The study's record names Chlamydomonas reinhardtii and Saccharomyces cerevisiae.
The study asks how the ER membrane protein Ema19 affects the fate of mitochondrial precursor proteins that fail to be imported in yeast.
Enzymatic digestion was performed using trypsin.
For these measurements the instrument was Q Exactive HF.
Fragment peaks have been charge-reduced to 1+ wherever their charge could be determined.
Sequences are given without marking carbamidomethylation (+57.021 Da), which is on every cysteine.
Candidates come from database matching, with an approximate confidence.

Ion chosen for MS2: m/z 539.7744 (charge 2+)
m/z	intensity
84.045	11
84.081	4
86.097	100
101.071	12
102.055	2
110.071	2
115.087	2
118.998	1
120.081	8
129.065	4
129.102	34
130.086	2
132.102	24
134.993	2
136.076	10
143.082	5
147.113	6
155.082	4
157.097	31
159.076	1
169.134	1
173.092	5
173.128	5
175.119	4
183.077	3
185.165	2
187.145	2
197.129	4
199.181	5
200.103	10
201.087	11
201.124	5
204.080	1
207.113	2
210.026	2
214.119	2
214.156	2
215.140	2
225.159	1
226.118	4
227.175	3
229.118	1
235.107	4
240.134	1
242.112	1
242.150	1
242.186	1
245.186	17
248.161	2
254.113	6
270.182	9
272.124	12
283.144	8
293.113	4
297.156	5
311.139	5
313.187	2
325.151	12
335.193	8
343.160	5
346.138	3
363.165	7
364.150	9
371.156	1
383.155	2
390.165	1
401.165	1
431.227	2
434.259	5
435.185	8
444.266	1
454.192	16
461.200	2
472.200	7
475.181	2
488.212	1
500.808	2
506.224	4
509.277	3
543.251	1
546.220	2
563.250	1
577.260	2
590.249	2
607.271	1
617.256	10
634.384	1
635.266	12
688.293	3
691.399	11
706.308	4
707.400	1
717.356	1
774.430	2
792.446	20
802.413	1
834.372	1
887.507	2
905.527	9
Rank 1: EAAAEYAQLL
Confidence: 99%
Modified residues: none
Molecular formula: C48H75N11O17
Precursor error: +0.0 ppm
Backbone bonds with an ion: 8 of 9
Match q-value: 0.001
Protein match: Small ribosomal subunit protein eS6A (RPS6A, P0CX37)
Position in protein: 203-212
Specificity: one end was not made by the enzyme
Fragment annotation: 132.102 y1, 245.186 y2, 201.087 b2, 272.124 b3, 343.160 b4, 472.200 b5, 635.266 b6, 706.308 b7, 834.372 b8, 227.175 y2-H2O, 183.077 b2-H2O, 254.113 b3-H2O, 325.151 b4-H2O, 454.192 b5-H2O, 617.256 b6-H2O, 688.293 b7-H2O, 102.055 a1, 173.092 a2, 607.271 a6, 115.087 int(AA-CO), 143.082 int(AA), 200.103 int(AQ), 207.113 int(YA-CO), 214.119 int(AAA), 214.156 int(QL-CO), 235.107 int(YA), 242.150 int(QL), 293.113 int(EY), 313.187 int(AQL), 346.138 int(AEY-H2O), 363.165 int(YAQ), 364.150 int(AEY), 435.185 int(AAEY), 84.045 immonium E-H2O, 86.097 immonium L/I, 101.071 immonium Q, 136.076 immonium Y